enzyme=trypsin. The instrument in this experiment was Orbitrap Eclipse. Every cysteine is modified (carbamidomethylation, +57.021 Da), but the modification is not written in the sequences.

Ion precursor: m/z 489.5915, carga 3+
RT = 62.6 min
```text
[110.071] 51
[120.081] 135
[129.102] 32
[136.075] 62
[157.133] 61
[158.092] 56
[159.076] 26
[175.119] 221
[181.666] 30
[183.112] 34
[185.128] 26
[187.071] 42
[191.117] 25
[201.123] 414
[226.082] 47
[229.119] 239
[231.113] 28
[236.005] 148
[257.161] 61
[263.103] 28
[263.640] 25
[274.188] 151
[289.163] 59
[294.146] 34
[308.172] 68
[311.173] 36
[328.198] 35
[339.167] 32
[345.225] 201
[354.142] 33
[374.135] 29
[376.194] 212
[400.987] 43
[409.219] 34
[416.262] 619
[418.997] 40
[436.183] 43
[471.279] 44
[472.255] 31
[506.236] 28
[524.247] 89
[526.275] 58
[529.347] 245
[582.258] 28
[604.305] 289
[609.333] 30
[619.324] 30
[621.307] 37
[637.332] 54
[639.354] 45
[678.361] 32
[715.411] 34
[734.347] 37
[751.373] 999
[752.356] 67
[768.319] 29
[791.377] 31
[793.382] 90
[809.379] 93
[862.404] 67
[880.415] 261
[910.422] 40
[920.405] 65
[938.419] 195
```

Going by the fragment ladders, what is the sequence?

A precursor at m/z 489.5915 with charge 3+ means a neutral mass of 1465.753 Da.

Series: y; read from: C-terminus; start: water plus a proton (19.018):
y1 175.119: +156.101 = R
y2 274.188: +99.069 = V
y3 345.225: +71.037 = A
y4 416.262: +71.037 = A
y5 529.347: +113.085 = L/I
y ion 715.411: +186.064 = a gap consistent with W, or A + D, or E + G
Mass difference, last y ion to MH+: 751.35 = an unread stretch

Reading from the N-terminal end, the b series starts at a proton (1.007):
b ion 308.172: +307.165 = an unread stretch
b ion 409.219: +101.047 = T
b ion 524.247: +115.028 = D
b ion 637.332: +113.085 = L/I
b ion 752.356: +115.024 = D
b ion 809.379: +57.023 = G
b ion 938.419: +129.040 = E

Putting the steps together: [307.165]TDLDGELAAVR. This is not a full sequence. Each L may be isoleucine.

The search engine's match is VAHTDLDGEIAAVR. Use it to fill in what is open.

VAH weighs 307.164, for the gap of 307.165.
Whole peptide: calculated 1465.753 Da, measured 1465.753.

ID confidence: 99%
Matched peaks: 416.262 is y4, 529.347 is y5, 175.119 is y1, 345.225 is y3, 938.419 is b9, 274.188 is y2, 809.379 is b8, 524.247 is b5, 308.172 is b3, 752.356 is b7, 920.405 is b9-H2O, 257.161 is y2-NH3, 158.092 is y1-NH3, 637.332 is b6, 110.071 is Imm-H, 910.422 is a9, 734.347 is b7-H2O, 328.198 is y3-NH3, 409.219 is b4, 715.411 is y7, 354.142 is HTD internal, 609.333 is a6, 619.324 is b6-H2O, 506.236 is b5-H2O
Looks chimeric with: VEFDLSGGR/2 at m/z 490.25, with 229.119 is b2, 289.163 is y3, 376.194 is y4, 604.305 is y6, 751.373 is y7, 880.415 is y8